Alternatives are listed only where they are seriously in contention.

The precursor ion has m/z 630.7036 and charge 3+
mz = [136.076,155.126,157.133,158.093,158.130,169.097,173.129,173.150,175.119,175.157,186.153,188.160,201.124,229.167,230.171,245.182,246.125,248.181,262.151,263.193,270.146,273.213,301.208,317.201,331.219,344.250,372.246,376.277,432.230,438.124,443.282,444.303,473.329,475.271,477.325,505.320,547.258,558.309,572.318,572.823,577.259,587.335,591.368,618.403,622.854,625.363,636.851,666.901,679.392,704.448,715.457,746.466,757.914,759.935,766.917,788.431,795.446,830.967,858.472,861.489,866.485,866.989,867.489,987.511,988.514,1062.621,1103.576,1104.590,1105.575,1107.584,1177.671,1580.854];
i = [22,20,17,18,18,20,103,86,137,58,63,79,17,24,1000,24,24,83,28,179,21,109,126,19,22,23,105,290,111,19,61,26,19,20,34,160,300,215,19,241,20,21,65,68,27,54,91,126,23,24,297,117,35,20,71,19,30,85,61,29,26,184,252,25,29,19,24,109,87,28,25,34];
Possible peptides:
  (tmt)-AAADNK(tmt)DQLEK(tmt)	99%
Elemental formula: C73[13C]12H143N18[15N]3O26
Calculated monoisotopic mass: 1889.0827 Da
Matched intensity: 47%
Backbone bonds with an ion: 9 of 10
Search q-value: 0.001
Measured neutral mass: 1889.089 Da
Ion assignments: 230.171 -> whole tag, 376.277 -> y1, 572.823 -> b7^2+, 558.309 -> b4, 505.320 -> y2, 666.901 -> y7^2+, 301.208 -> b1, 746.466 -> y4, 273.213 -> a1, 372.246 -> b2, 636.851 -> b8^2+, 618.403 -> y3, 443.282 -> b3, 757.914 -> b10^2+, 795.446 -> y10^2+, 861.489 -> y5, 344.250 -> a2, 587.335 -> int DNK(tmt), 759.935 -> y9^2+

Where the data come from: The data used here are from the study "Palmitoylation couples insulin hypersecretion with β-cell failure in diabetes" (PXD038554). The sample derives from Mus musculus. Islet lysates blocked with MMTS, palmitoylated proteins captured on thiopropyl-sepharose with hydroxylamine cleavage (acyl-RAC), trypsin digested, TMT10plex labelled, nano-LC-MS/MS on Q Exactive HF. Sample details: material: pancreatic islets; extract: acyl-RAC palmitoylated protein enrichment. Proteolysis was carried out with trypsin. Which instrument? Q Exactive HF.